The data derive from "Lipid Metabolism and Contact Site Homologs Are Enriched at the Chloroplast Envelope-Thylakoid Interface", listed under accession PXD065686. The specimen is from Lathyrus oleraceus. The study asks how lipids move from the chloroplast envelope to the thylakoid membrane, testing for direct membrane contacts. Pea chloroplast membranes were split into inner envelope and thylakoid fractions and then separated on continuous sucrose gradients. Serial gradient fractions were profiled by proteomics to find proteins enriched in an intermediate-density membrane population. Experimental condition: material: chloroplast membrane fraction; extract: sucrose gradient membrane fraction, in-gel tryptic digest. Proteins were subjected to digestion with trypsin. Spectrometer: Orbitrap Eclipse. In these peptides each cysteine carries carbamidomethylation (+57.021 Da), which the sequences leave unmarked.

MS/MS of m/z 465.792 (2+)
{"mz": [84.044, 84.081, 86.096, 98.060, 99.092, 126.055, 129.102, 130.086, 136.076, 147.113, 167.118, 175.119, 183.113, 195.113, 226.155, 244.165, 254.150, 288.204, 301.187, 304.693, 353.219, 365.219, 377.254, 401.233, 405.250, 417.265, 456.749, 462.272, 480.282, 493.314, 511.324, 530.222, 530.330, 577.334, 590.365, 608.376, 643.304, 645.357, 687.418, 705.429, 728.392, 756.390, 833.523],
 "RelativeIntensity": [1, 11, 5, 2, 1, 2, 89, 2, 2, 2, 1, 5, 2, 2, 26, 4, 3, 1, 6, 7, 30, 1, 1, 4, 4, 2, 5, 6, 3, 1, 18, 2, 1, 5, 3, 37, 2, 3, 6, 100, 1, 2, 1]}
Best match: PKPPPIGPK
P(correct): 99%
PTMs: none | Elemental formula: C45H75N11O10 | Theoretical neutral mass: 929.5698 Da | Share of listed intensity explained: 87% | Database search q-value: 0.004 | Species: Pisum sativum | Order not shown by the fragments: P5-I6
Marked peaks: 84.081 immonium K-NH3 | 86.096 immonium L/I | 129.102 y1-H2O | 130.086 y1-NH3 | 147.113 y1 | 167.118 internal PP-CO | 195.113 internal PP | 226.155 b2 | 244.165 y2 | 301.187 y3 | 304.693 y6++ | 353.219 y7++ | 365.219 internal PPIG | 405.250 internal PPPI | 417.265 y8++ | 462.272 internal PPPIG | 511.324 y5 | 608.376 y6 | 687.418 b7 | 705.429 y7 | 833.523 y8